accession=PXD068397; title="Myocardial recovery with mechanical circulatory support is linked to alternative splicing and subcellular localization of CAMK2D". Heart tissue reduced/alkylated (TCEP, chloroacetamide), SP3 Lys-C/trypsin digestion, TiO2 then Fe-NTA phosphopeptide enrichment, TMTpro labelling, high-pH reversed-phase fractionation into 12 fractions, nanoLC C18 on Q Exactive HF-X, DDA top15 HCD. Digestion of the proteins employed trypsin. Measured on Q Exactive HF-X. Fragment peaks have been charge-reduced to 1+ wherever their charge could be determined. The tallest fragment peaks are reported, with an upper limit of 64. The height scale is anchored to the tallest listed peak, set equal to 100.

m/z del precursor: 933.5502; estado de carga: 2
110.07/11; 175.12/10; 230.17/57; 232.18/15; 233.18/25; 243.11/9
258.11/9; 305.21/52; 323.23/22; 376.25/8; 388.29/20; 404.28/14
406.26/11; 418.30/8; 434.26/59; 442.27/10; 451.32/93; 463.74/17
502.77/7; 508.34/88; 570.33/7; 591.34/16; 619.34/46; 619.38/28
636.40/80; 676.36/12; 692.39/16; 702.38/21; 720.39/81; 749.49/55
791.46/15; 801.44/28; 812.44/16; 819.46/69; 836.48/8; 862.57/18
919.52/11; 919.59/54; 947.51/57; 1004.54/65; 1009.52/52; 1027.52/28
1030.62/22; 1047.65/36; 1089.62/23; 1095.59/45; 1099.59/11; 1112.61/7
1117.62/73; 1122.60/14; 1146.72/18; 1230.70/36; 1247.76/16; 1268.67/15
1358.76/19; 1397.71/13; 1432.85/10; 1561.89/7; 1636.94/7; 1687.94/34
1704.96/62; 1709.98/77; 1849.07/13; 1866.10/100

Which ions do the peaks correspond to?
451.32 y1, 508.34 y2, 636.40 y3, 749.49 y4, 862.57 y5, 919.59 y6, 1047.65 y7, 1146.72 y8, 1247.76 y9, 1432.85 y11, 434.26 b1, 619.34 b3, 720.39 b4, 819.46 b5, 947.51 b6, 1004.54 b7, 1117.62 b8, 1230.70 b9, 1358.76 b10, 619.38 y3-NH3, 1030.62 y7-NH3, 702.38 b4-H2O, 801.44 b5-H2O, 406.26 a1, 591.34 a3, 692.39 a4, 791.46 a5, 919.52 a6, 1089.62 a8, 1866.10 p, 305.21 tag ion

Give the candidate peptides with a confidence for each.
[TMTpro]-Q[Deamidated]NATVQGLIQGK[TMTpro], almost certain

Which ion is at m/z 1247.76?
The identity of the m/z 1247.76 peak is y9: the last 9 residues (TVQGLIQGK), charge 1+.